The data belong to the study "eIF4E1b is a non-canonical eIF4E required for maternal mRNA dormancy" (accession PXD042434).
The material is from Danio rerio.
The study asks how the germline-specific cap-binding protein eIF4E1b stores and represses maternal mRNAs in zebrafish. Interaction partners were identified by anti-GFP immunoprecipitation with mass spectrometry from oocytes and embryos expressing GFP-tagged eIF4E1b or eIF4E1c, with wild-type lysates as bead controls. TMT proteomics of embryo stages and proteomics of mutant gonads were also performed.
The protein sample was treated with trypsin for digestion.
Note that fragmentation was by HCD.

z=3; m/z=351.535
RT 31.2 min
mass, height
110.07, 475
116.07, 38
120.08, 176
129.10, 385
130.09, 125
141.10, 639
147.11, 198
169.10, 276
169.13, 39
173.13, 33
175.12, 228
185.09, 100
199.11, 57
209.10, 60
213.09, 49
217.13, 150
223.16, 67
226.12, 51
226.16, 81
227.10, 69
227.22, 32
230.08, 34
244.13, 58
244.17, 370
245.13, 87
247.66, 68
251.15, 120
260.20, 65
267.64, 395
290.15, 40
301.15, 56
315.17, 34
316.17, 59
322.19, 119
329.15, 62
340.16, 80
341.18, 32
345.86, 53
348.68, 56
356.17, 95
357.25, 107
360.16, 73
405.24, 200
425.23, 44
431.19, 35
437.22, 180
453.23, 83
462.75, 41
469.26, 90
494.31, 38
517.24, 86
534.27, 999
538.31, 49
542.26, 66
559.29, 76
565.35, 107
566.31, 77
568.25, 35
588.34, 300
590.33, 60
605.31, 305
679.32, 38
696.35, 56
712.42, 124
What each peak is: 147.11 -> y1 +K | 244.17 -> y2 +P | 357.25 -> y3 +L | 494.31 -> y4 +H | 247.66 -> y4(2+) | 565.35 -> y5 +A | 712.42 -> y6 +F | 405.24 -> y7(2+) +P | 462.75 -> y8(2+) +D | 244.13 -> b2 +KD | 341.18 -> b3 +P | 559.29 -> b5 +FA | 696.35 -> b6 +H | 348.68 -> b6(2+) | 129.10 -> y1-H2O | 130.09 -> y1-NH3 | 226.16 -> y2-H2O | 226.12 -> b2-H2O | 227.10 -> b2-NH3 | 542.26 -> b5-NH3 | 679.32 -> b6-NH3 | 340.16 -> b6-NH3(2+) | 345.86 -> p-NH3(3+) | 316.17 -> PFA internal | 322.19 -> AHL internal | 356.17 -> FAH internal | 360.16 -> DPF internal | 431.19 -> DPFA internal | 453.23 -> PFAH internal | 469.26 -> FAHL internal | 110.07 -> immonium H | 120.08 -> immonium F
Possible peptides: {"KDPFAHLPK": "99%"}
Modifications: none; Formula: C50H77N13O12; Monoisotopic mass: 1051.5815 Da; Intensity explained: 43%; Backbone bonds with an ion: 8 of 8; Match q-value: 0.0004; Protein match: Elongation factor 1-gamma (eef1g, Q6PE25); Location: 282-290; Observed mass: 1051.583 Da; Order not fixed by the main ion series: none